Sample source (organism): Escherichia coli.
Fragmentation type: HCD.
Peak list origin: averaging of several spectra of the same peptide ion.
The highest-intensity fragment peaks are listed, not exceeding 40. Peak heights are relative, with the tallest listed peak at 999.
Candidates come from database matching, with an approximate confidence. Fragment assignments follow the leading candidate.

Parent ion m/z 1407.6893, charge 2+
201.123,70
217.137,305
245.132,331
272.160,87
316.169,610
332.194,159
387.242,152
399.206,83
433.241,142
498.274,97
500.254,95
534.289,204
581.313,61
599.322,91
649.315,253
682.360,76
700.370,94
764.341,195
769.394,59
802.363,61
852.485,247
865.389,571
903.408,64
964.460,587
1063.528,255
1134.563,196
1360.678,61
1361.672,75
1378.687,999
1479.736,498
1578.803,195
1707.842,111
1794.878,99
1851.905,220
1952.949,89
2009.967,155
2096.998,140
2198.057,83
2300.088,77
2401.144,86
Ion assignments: y3 = 332.194 | y4 = 433.241 | y5 = 534.289 | y6 = 649.315 | y7 = 764.341 | y8 = 865.389 | y9 = 964.460 | y10 = 1063.528 | y11 = 1134.563 | y13 = 1378.687 | y14 = 1479.736 | y15 = 1578.803 | y16 = 1707.842 | y17 = 1794.878 | y18 = 1851.905 | y19 = 1952.949 | y20 = 2009.967 | y21 = 2096.998 | y22 = 2198.057 | b2 = 245.132 | b3 = 316.169 | y13-18 = 1360.678 | y13-17 = 1361.672 | b5-18 = 498.274 | b6-18 = 599.322 | b7-18 = 700.370 | a2 = 217.137 | int(VT) = 201.123 | int(AVT) = 272.160
Best candidate: MIAVTTTSGTGSEVTPFAVVTDDTTGQK (99%)
PTMs: none | Order not fixed by the main ion series: M1-I2, V4-T6, P16-F17, G26-K28